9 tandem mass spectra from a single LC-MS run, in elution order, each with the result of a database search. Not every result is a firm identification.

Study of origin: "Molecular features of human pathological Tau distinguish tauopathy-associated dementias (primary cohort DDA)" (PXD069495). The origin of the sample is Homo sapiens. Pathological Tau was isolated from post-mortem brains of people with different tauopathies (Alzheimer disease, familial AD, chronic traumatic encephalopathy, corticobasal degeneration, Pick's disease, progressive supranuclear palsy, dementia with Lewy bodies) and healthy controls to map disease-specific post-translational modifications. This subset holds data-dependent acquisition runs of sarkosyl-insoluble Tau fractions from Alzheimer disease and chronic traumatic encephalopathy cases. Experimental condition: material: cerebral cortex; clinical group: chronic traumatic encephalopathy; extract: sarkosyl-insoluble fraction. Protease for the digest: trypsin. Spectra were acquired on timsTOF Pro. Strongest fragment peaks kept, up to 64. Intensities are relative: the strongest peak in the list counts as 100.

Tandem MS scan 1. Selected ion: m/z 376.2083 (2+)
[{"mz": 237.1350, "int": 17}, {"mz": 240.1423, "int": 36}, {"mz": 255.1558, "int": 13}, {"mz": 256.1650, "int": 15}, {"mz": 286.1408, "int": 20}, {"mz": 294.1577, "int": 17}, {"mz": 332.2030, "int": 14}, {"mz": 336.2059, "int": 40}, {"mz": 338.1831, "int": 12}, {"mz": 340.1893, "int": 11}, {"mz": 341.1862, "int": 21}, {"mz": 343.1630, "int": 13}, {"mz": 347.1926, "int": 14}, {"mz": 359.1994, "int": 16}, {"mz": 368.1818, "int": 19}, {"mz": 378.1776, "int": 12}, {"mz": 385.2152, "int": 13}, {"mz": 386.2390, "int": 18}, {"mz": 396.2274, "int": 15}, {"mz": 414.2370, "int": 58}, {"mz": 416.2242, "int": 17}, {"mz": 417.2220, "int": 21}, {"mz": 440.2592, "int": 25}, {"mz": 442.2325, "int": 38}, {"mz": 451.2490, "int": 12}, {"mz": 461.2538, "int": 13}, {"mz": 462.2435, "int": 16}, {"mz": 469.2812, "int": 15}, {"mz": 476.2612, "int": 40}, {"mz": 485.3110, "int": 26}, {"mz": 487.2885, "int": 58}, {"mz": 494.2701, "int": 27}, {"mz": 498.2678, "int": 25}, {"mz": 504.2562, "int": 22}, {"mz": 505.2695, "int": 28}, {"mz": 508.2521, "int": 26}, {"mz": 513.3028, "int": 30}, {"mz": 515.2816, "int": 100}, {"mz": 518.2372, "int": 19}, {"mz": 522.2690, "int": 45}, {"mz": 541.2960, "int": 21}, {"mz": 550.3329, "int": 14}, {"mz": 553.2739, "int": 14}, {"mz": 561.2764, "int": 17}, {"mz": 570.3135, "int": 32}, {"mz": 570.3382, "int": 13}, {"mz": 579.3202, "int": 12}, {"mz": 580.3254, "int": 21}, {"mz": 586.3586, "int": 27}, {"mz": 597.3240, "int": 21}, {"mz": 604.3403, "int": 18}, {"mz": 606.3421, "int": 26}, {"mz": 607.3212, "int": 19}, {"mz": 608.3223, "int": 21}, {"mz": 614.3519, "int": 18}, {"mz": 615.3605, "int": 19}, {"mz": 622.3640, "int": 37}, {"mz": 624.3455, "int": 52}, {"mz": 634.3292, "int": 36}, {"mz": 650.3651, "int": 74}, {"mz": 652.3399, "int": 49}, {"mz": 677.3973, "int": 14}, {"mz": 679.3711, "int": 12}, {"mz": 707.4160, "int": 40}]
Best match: no reliable match
Measured neutral mass: 750.402 Da

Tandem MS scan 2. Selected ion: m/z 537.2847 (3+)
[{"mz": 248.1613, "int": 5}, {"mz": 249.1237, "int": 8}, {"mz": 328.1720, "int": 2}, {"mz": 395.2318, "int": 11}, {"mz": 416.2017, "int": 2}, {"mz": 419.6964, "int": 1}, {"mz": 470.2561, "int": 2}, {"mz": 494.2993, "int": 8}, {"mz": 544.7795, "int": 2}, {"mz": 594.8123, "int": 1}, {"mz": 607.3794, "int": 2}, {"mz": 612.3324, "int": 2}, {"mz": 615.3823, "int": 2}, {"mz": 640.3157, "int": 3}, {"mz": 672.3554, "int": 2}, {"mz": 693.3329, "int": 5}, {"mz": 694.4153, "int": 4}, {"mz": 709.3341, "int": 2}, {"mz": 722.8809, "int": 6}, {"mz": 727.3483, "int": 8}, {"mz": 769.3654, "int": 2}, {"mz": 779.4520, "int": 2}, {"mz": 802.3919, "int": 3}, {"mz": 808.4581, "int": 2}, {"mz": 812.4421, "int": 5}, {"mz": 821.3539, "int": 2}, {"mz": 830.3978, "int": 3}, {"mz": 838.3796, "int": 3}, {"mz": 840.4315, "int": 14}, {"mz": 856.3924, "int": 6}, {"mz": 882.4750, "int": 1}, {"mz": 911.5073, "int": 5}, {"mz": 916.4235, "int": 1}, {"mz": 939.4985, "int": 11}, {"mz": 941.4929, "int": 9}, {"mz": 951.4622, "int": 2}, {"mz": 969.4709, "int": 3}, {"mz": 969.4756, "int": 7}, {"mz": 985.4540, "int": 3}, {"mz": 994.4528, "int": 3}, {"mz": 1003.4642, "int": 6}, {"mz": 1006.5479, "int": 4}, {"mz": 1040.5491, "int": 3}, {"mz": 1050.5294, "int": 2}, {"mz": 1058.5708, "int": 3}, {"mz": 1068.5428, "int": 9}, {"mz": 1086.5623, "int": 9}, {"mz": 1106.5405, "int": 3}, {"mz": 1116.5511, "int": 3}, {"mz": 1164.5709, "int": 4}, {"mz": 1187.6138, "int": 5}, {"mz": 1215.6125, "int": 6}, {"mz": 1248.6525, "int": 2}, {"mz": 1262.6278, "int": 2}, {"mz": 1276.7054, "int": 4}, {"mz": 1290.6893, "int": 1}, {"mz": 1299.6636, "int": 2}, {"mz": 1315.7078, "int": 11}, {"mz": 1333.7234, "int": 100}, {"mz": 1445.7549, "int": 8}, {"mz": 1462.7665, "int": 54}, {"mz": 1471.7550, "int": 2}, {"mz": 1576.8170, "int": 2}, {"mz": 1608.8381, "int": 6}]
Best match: not identified
Measured neutral mass: 1608.832 Da

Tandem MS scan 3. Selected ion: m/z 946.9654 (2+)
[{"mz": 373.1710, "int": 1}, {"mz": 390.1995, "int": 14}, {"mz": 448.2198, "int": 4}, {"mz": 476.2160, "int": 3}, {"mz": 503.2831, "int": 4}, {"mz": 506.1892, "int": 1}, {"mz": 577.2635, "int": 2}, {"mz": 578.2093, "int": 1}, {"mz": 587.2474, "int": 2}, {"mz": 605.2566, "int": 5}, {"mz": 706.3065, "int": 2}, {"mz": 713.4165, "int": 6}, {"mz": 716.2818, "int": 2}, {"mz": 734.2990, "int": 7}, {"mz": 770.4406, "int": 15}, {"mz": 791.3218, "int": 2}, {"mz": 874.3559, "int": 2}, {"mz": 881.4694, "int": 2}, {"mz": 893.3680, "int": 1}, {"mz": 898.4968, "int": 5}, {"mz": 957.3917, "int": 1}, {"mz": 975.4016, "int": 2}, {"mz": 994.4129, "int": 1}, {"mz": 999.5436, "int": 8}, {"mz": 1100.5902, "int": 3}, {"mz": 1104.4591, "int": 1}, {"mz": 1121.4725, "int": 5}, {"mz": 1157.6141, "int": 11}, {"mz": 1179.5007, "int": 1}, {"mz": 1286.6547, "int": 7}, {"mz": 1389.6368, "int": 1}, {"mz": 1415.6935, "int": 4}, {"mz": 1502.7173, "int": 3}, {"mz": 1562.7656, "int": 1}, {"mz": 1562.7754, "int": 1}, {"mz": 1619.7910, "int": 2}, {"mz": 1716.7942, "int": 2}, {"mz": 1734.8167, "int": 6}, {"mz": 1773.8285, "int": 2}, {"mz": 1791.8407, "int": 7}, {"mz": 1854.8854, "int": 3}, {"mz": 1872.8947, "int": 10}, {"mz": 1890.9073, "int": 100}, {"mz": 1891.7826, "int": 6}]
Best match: no confident match
Measured neutral mass: 1891.916 Da

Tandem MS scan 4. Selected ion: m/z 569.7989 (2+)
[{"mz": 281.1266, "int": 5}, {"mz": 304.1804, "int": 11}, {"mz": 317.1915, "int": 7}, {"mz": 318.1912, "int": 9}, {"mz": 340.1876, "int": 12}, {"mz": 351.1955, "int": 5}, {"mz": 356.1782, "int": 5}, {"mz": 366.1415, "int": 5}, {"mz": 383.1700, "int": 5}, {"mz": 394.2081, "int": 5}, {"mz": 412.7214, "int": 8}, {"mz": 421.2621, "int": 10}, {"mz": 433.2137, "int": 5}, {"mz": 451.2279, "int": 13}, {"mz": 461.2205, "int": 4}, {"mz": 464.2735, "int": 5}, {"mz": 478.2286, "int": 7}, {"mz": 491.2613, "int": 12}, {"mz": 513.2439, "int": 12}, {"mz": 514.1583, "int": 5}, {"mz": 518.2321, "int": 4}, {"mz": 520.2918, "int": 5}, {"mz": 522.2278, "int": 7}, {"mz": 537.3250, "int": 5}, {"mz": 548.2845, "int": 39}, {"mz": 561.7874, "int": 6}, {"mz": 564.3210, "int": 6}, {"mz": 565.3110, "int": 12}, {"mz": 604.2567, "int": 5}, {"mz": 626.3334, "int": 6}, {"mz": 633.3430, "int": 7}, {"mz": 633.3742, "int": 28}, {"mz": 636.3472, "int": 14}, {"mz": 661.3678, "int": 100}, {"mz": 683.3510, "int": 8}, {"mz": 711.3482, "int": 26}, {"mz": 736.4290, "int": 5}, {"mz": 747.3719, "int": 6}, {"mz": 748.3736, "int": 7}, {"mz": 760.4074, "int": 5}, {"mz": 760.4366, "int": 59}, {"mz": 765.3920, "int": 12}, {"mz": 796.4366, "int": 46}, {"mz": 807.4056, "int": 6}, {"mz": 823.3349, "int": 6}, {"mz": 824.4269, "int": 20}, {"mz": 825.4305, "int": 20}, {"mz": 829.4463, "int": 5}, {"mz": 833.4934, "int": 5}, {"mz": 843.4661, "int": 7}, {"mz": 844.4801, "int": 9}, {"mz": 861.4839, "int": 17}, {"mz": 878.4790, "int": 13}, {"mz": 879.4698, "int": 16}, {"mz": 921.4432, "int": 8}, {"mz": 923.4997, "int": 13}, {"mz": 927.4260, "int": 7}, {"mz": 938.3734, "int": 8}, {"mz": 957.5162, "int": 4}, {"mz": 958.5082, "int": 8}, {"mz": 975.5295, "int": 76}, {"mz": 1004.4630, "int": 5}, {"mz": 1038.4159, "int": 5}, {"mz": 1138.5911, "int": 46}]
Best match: none found
Measured neutral mass: 1137.583 Da

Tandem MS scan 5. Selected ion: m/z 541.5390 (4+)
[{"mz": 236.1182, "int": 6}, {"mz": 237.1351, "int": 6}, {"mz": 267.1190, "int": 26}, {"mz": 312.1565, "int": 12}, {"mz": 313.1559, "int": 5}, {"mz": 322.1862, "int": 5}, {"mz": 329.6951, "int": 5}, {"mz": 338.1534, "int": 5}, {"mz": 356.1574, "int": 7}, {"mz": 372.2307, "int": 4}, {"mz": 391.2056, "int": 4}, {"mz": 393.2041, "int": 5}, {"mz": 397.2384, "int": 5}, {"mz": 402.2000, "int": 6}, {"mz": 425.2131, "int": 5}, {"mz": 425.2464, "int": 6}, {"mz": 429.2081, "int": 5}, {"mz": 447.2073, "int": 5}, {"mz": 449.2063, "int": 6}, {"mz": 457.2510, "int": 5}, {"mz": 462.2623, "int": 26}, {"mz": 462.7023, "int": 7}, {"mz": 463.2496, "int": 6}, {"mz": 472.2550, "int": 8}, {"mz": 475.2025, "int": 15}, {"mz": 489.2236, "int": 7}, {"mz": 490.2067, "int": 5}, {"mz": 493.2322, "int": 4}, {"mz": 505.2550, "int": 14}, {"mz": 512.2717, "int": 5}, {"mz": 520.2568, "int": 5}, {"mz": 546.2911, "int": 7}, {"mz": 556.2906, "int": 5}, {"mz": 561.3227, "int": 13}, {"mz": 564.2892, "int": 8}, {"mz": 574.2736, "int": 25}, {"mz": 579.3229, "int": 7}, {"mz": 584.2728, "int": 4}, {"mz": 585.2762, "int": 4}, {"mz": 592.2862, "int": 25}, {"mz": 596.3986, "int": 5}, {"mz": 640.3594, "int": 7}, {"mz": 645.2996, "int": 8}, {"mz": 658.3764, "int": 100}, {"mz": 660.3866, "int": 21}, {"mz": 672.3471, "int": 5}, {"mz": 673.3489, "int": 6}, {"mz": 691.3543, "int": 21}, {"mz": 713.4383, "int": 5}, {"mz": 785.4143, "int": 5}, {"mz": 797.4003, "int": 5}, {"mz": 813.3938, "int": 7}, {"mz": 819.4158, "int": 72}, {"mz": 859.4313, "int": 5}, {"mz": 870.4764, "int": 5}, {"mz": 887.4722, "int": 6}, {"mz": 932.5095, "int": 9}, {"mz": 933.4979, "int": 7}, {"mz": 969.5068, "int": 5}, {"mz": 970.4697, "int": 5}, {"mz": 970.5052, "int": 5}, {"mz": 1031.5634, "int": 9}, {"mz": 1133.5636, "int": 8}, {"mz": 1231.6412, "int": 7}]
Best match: none found
Measured neutral mass: 2162.127 Da

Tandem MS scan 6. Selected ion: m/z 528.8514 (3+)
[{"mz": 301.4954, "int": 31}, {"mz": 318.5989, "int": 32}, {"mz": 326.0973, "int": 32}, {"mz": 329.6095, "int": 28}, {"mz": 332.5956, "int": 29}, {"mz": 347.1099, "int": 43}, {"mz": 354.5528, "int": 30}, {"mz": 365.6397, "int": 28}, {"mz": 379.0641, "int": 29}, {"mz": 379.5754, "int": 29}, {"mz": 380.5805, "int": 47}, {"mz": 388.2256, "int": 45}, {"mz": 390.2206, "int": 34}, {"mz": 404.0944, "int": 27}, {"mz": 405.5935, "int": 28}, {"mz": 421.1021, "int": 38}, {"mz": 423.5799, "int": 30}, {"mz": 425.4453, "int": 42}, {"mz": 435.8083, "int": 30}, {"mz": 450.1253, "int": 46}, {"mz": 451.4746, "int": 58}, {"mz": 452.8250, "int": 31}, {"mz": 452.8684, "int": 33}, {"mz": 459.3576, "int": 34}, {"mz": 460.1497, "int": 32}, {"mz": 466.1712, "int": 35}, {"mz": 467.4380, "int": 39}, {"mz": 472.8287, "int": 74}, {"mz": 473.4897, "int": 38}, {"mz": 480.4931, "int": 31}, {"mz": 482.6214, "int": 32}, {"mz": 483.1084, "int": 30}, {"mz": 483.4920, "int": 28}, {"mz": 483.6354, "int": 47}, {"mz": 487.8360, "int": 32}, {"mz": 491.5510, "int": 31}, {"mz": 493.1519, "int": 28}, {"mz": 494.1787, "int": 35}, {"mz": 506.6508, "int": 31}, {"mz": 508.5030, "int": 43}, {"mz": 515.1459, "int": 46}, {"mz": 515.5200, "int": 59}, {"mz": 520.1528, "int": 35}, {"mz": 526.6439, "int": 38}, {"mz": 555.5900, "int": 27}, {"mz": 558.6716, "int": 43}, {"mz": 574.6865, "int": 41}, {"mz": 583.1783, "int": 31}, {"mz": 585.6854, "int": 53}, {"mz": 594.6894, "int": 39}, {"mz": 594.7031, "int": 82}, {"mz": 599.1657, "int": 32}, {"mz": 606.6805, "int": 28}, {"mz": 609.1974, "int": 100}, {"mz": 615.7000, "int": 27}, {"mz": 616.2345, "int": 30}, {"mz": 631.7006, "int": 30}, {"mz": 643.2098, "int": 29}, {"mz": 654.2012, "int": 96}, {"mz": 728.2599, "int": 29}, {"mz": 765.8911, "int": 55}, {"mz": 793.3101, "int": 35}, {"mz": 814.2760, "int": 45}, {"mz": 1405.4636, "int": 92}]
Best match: unidentified
Measured neutral mass: 1583.532 Da

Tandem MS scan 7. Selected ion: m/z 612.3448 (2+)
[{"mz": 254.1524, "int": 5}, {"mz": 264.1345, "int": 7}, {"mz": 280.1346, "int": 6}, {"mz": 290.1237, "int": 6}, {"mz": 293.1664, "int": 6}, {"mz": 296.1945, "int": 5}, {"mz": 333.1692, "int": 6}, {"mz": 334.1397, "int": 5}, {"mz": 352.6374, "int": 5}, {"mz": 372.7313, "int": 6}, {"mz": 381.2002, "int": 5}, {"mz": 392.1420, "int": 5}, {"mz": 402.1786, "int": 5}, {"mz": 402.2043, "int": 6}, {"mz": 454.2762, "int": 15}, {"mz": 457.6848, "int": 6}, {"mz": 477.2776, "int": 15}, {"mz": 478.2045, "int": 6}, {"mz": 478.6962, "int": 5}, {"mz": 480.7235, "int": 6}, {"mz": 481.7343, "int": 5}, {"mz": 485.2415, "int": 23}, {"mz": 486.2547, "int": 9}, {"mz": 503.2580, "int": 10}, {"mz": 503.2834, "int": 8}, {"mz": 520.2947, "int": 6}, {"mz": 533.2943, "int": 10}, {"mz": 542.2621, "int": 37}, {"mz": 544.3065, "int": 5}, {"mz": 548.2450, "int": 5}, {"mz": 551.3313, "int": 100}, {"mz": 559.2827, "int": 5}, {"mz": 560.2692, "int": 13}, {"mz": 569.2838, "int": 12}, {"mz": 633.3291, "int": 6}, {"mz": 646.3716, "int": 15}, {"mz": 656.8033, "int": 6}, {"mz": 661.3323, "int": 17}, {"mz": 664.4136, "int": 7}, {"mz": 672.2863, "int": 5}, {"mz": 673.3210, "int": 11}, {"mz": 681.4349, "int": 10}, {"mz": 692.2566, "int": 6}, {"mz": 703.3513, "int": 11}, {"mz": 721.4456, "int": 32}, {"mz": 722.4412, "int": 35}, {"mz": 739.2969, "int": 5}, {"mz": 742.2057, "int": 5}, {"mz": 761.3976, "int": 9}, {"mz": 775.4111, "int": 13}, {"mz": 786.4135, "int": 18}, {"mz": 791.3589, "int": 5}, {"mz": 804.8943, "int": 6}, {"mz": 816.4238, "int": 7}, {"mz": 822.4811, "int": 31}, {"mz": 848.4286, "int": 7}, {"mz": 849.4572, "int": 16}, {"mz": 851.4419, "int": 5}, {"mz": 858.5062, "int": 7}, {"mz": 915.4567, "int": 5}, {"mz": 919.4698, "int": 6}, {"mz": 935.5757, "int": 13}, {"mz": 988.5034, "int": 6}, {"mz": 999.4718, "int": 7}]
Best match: not identified
Measured neutral mass: 1222.675 Da

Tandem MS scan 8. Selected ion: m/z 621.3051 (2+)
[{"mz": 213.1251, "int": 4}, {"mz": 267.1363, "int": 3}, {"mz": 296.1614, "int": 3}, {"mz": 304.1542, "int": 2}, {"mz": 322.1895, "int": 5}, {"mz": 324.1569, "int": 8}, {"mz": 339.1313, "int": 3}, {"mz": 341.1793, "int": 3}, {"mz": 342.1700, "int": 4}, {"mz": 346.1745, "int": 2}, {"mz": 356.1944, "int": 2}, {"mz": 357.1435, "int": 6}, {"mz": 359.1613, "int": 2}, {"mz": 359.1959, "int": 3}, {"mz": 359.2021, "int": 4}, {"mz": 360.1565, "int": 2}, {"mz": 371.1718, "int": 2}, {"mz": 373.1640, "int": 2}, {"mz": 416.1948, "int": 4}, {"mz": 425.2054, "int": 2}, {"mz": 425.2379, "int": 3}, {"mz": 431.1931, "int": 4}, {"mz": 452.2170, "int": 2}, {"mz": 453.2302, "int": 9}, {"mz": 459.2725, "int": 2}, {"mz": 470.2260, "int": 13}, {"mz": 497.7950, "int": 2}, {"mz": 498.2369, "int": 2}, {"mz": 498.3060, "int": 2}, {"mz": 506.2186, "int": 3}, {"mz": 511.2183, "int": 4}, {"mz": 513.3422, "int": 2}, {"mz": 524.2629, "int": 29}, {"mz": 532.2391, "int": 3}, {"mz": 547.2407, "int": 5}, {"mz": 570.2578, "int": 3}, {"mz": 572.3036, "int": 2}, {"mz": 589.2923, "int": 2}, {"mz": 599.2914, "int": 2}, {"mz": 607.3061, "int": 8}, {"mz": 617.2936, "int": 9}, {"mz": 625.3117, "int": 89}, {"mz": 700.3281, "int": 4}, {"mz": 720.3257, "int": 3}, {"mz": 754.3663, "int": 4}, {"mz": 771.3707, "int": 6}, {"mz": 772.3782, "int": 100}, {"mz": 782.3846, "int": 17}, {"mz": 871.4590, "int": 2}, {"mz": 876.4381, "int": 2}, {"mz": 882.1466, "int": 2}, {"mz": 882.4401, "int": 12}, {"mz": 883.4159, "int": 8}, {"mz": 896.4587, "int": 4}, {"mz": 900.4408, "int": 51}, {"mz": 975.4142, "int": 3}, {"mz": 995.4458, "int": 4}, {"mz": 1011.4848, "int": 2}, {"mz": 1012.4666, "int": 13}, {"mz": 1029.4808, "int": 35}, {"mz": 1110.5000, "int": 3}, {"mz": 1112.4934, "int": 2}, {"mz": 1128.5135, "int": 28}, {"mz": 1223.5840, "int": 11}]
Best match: none found
Measured neutral mass: 1240.596 Da

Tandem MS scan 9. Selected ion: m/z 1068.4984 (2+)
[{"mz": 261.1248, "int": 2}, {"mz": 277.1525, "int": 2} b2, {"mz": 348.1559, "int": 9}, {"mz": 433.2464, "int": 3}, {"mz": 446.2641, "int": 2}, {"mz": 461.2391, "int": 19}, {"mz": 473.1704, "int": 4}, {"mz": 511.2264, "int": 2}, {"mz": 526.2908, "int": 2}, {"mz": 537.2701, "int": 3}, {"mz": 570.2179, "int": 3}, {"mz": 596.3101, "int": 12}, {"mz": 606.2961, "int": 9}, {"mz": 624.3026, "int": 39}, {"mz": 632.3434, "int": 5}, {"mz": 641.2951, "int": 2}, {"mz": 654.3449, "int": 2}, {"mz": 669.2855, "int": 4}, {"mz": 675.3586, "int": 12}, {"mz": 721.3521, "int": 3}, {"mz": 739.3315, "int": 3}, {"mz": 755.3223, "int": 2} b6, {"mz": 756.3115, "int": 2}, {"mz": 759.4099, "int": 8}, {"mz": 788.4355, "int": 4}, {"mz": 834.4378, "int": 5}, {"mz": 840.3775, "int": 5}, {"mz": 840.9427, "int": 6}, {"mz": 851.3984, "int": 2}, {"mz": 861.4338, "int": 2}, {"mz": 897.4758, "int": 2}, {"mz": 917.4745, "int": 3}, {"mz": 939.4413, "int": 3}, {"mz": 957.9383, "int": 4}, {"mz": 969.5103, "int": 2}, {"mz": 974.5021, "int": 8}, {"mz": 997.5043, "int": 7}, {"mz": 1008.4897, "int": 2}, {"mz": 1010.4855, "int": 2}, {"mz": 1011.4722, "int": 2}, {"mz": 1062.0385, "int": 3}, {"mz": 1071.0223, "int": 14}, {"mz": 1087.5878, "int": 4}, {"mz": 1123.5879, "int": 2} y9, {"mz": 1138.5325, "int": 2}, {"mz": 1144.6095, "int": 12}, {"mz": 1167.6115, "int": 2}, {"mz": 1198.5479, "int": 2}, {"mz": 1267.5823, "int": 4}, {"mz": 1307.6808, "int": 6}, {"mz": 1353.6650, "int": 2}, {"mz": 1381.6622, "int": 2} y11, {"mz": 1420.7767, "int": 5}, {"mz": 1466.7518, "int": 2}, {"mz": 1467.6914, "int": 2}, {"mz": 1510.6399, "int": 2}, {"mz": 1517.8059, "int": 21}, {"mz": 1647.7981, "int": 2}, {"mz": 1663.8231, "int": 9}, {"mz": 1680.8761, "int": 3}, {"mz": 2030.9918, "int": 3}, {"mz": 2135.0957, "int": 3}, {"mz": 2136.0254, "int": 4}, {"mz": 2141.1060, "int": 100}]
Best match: YLDEAYEEMVNIIEYNK
Reliability: 30%
Other contenders: something else, probability 70%
Measured neutral mass: 2134.982 Da